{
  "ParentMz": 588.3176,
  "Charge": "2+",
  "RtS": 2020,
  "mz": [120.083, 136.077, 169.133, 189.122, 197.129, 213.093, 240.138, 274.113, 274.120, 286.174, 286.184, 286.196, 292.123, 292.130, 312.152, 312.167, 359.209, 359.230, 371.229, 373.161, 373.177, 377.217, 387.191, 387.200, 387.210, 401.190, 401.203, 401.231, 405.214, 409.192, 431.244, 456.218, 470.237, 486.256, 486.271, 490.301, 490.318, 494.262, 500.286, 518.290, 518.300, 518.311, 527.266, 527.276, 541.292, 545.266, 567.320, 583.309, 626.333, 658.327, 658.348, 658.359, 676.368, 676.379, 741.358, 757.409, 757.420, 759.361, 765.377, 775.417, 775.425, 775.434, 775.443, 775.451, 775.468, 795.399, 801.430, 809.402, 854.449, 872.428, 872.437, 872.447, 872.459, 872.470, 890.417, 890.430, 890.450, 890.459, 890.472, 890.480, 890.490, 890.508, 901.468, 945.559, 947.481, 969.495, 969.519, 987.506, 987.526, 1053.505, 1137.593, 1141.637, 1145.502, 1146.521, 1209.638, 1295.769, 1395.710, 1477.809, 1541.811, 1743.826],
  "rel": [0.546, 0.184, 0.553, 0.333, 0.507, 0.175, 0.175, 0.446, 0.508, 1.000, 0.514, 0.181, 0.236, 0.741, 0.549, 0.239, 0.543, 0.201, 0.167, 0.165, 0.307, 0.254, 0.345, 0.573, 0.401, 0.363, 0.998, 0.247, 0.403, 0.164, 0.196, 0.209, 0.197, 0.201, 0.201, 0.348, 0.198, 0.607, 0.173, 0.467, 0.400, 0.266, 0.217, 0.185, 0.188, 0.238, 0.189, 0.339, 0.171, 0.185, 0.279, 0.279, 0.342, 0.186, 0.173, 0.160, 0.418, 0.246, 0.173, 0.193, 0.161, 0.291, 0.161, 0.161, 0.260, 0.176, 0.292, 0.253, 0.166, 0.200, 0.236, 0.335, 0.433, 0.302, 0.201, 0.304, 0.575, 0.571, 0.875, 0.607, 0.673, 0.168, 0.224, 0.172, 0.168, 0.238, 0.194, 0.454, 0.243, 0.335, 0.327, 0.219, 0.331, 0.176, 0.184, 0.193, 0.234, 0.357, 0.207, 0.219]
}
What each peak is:
  120.083 imm. F
  189.122 y2
  274.120 b3-18
  286.174 y3
  292.130 b3
  312.152 VDP internal
  371.229 GSLI internal
  373.177 SAVD internal
  377.217 a4
  387.200 b4-18
  401.203 y4
  405.214 b4
  490.301 a5
  518.300 b5
  658.348 y7
  658.359 b7-18
  676.368 b7
  757.420 b8-18
  775.434 b8
  872.447 b9-18
  890.459 b9
  969.495 b10-18
  987.506 b10
Assignment: FGSLISAVDPVA
Match confidence: 0.98
Formula: C54H86N12O17
Mass error: -2.3 ppm
Intensity explained: 33%
Bond coverage: 7 of 11
Neutral mass: 1174.621 Da
Order not fixed by the main ion series: F1-S3, S6-A7, V11-A12

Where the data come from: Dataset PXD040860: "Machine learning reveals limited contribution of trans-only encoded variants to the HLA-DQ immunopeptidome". Organism of origin: Homo sapiens. Was there a digestion step? No, the peptides were measured without protease treatment. Spectra from TripleTOF 5600.